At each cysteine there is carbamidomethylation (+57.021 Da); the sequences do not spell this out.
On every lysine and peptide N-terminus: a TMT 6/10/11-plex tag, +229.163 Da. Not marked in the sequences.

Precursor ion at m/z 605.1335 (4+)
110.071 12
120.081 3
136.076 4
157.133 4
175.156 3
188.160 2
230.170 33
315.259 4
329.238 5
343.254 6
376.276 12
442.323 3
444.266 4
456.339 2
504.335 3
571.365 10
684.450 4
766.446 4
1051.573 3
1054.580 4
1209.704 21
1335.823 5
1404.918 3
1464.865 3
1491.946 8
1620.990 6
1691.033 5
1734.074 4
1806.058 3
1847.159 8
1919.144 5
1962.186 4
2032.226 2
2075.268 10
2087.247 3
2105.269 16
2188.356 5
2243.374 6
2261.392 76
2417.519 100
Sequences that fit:
  ILDLIESGKKEGAK (confidence 0.99)
Modified residues: only the fixed ones
Error: -1.1 ppm
Explained intensity: 52%
Taxon: Homo sapiens
Matched peaks: {"376.276": "y1", "504.335": "y3", "1404.918": "y7", "1491.946": "y8", "1620.990": "y9", "1734.074": "y10", "1847.159": "y11", "1962.186": "y12", "2075.268": "y13", "343.254": "b1", "456.339": "b2", "571.365": "b3", "684.450": "b4", "315.259": "a1", "2417.519": "prec", "230.170": "tag ion"}

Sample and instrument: Organism of origin: Homo sapiens. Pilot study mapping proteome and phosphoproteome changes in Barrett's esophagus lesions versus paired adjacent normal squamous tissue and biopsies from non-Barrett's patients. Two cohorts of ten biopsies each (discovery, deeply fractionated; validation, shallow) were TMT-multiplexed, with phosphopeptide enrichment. Conditions of this sample: material: esophageal biopsy; multiplexed: Barrett's esophagus, paired adjacent normal and non-Barrett's control biopsies. Protease for the digest: trypsin. Mass spectrometer used: Q Exactive HF-X. Note that fragments of known charge are reported as if singly charged.